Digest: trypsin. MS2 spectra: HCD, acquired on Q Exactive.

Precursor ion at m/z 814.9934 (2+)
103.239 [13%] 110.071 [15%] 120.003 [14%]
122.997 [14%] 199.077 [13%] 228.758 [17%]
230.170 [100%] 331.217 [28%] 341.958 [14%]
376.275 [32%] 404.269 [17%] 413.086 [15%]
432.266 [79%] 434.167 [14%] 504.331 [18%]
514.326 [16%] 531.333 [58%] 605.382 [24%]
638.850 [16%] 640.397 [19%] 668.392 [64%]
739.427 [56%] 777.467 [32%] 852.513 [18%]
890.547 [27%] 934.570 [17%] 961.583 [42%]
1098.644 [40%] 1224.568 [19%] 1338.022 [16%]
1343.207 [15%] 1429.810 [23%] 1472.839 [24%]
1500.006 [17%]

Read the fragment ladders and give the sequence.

The precursor's neutral mass is 1627.972 Da, given m/z 814.9934 and charge 2+.

In the y series, reading runs from the C-terminus and begins at water plus a proton (19.018):
y1 376.275: +357.257 = K(+229.16)
y2 504.331: +128.056 = Q
y3 605.382: +101.051 = T
y5 777.467: +172.085 = possibly A + T
y6 890.547: +113.080 = L/I
y7 961.583: +71.036 = A
y8 1098.644: +137.061 = H
Spacing between the final y ion and MH+: 530.34 = an open gap

In the b series, reading runs from the N-terminus and begins at a proton (1.007):
b1 331.217: +330.210 = T with the terminal +229.16
b2 432.266: +101.049 = T
b3 531.333: +99.067 = V
b4 668.392: +137.059 = H
b5 739.427: +71.035 = A
b6 852.513: +113.086 = L/I

The steps fix [+229.1629]-TTVHAL[172.085 Da]TQK[+229.1629], where a mass stands for residues that they leave open. L = Leu or Ile.

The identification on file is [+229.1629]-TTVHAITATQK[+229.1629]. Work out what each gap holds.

TA accounts for the 172.085 gap (calc. 172.085).
Its calculated mass is 1627.966 Da, and the precursor gives 1627.972.

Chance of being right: 0.99
Assignments: imm(H) at 110.071, tag ion at 230.170, b(1) at 331.217, y(1) at 376.275, a(2) at 404.269, b(2) at 432.266, y(2) at 504.331, b(3) at 531.333, y(3) at 605.382, a(4) at 640.397, b(4) at 668.392, b(5) at 739.427, y(5) at 777.467, b(6) at 852.513, y(6) at 890.547, y(7) at 961.583, y(8) at 1098.644